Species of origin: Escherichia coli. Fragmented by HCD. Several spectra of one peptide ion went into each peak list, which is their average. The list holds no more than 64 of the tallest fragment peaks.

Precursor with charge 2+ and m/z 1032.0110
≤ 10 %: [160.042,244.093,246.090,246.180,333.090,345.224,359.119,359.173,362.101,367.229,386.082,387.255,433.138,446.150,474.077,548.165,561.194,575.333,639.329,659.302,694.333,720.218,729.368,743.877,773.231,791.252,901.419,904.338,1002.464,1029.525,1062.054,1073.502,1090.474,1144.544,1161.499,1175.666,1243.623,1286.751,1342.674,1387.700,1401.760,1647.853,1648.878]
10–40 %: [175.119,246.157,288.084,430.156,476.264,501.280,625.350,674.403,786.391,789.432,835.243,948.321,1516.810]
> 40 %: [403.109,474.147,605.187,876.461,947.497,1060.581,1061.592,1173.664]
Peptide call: SQEAMDDIILASDVVMVAR 0.99
Modified residues: none; Intensity explained: 50%; Cleavages seen: 14 of 18; Residues whose order the peaks leave open: S1-A4
Annotated peaks: 175.119 (y1 +R), 246.157 (y2 +A), 345.224 (y3 +V), 476.264 (y4 +M), 575.333 (y5 +V), 674.403 (y6 +V), 789.432 (y7 +D), 876.461 (y8 +S), 947.497 (y9 +A), 1060.581 (y10 +L), 1173.664 (y11 +I), 1286.751 (y12 +I), 1516.810 (y14 +DD), 1647.853 (y15 +M), 362.101 (int MDD), 433.138 (int AMDD), 1061.592 (y10 isotope), 1648.878 (y15 isotope)